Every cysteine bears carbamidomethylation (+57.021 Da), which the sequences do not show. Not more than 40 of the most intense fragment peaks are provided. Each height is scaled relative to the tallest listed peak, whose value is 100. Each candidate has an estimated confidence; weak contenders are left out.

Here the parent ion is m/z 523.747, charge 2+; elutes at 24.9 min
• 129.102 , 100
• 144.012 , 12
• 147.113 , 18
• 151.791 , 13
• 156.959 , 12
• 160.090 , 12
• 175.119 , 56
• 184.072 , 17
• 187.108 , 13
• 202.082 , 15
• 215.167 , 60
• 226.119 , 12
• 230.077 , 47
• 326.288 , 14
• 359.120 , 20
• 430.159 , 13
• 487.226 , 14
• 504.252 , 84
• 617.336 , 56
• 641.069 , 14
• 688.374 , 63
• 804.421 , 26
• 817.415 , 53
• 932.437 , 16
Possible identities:
- NDEALNSQR (0.99)
Molecular formula: C40H67N15O18 | Calculated monoisotopic mass: 1045.4789 Da | Matched intensity: 58% | Bond coverage: 6 of 8 | Source protein: Brain-specific homeobox protein-like (Bsx, A0A2B4RPJ0) | Protein positions: 100-108 | Species: Stylophora pistillata
Peak labels:
y1	175.119
y4	504.252
y5	617.336
y6	688.374
y7	817.415
y8	932.437
b2	230.077
b3	359.120
b4	430.159
y4-NH3	487.226
a2	202.082

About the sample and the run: Digestion of the proteins employed trypsin. The data come from Q Exactive HF.